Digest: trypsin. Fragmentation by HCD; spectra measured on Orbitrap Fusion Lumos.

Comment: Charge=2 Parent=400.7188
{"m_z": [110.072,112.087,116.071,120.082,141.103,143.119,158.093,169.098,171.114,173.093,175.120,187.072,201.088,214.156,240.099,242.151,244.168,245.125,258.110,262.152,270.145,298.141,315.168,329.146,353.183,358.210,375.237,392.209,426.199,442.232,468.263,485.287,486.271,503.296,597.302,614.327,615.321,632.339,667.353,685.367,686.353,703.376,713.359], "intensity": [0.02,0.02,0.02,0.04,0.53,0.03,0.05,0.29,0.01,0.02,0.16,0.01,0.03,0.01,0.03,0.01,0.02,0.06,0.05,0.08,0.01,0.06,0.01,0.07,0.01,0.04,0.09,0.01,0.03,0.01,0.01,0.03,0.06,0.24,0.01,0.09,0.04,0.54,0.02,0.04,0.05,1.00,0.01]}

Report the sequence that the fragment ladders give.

Since the precursor at m/z 400.7188 has charge 2+, its neutral mass is 799.423 Da.

y series, C-terminal residue first, counted from water plus a proton (19.018):
y1 175.120: +156.102 = R
y2 262.152: +87.032 = S
y3 375.237: +113.085 = L/I
y4 503.296: +128.059 = Q
y5 632.339: +129.043 = E
y6 703.376: +71.037 = A
End of the y ladder to MH+: 97.05 = P

b series, N-terminal end first, starting from the mass of a proton (1.007):
b2 169.098: +168.091 = a gap (could be A + P, in either order)
b3 298.141: +129.043 = E
b4 426.199: +128.058 = Q
Subtracting water and the last b ion from MH+: 356.22 = an unread stretch

The peptide that matches is PAEQLSR, with a calculated mass of 799.419 Da. The masses do not tell L from I, so that choice is not read from the ladders.

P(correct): 0.99
Identified fragments:
| m/z | ion |
|---|---|
| 175.120 | y(1)+ |
| 262.152 | y(2)+ |
| 375.237 | y(3)+ |
| 503.296 | y(4)+ |
| 632.339 | y(5)+ |
| 703.376 | y(6)+ |
| 169.098 | b(2)+ |
| 298.141 | b(3)+ |
| 426.199 | b(4)+ |
| 158.093 | y(1)-NH3+ |
| 245.125 | y(2)-NH3+ |
| 358.210 | y(3)-NH3+ |
| 485.287 | y(4)-H2O+ |
| 486.271 | y(4)-NH3+ |
| 614.327 | y(5)-H2O+ |
| 685.367 | y(6)-H2O+ |
| 686.353 | y(6)-NH3+ |
| 141.103 | a(2)+ |
| 270.145 | a(3)+ |
| 392.209 | parent-NH3++ |
| 173.093 | int(AE-CO) |
| 201.088 | int(AE) |
| 214.156 | int(QL-CO) |
| 240.099 | int(EQ-H2O) |
| 242.151 | int(QL) |
| 258.110 | int(EQ) |
| 329.146 | int(AEQ) |
| 442.232 | int(AEQL) |
| 112.087 | R-NH3 immonium |